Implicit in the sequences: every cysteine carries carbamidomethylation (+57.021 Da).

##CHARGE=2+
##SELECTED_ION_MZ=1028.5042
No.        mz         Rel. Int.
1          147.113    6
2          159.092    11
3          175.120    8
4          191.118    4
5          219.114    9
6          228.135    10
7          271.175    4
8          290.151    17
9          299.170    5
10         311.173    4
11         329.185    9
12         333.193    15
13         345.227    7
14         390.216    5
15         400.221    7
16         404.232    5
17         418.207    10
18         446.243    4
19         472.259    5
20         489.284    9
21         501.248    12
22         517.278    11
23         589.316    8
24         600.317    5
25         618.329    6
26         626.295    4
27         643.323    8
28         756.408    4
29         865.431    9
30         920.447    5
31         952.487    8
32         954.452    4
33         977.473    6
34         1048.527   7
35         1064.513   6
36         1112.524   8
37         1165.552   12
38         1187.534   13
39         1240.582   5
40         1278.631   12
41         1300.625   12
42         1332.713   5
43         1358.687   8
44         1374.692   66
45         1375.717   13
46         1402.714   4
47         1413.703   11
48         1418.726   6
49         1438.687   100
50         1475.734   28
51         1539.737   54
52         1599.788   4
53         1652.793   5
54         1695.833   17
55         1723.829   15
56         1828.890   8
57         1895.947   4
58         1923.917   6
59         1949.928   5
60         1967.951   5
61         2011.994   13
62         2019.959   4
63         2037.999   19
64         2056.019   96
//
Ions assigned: [(175.12, "y1"), (345.23, "y3"), (952.49, "y8"), (1112.52, "y9"), (1240.58, "y10"), (1438.69, "y12"), (1539.74, "y13"), (1695.83, "y15"), (219.11, "b2"), (290.15, "b3"), (418.21, "b5"), (517.28, "b6"), (618.33, "b7"), (1048.53, "y9-64"), (1374.69, "y12-64"), (1475.73, "y13-64"), (1967.95, "y18-17"), (600.32, "b7-18"), (191.12, "a2"), (390.22, "a5"), (489.28, "a6"), (2056.02, "precursor"), (228.14, "internal-AGV"), (299.17, "internal-AAGV"), (329.19, "internal-AGVT")]
Candidate: AFAAGVTPTQCFEM(ox)LAAVR (high, 99%)
Modified residues: oxidation on M14
Monoisotopic mass: 2054.9918 Da
Precursor mass error: +1.0 ppm
Intensity explained: 62%
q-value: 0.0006
From protein: Tryptophan synthase alpha chain (trpA, A0A7H8UG45)
Residues: 71-89
Protein's organism: Enterobacter cloacae
Order not shown by the fragments: A1-F2, P8-T9, F12-A16, A17-V18

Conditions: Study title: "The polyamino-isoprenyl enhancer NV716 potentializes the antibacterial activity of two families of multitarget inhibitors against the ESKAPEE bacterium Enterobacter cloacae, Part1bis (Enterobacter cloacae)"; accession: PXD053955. Species of origin: Enterobacter cloacae. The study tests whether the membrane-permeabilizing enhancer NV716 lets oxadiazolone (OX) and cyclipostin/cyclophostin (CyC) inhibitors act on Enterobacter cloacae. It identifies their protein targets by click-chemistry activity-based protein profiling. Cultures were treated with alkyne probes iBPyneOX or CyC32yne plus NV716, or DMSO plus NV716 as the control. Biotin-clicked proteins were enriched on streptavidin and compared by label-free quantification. The sample: strain: ATCC 23355; material: cell lysate; extract: streptavidin enrichment of click-labelled proteins. Digestion enzyme: trypsin. Measurements were performed with Q Exactive Plus as the instrument. Multiply charged fragments may be listed at their singly charged m/z, since the data were charge-deconvoluted.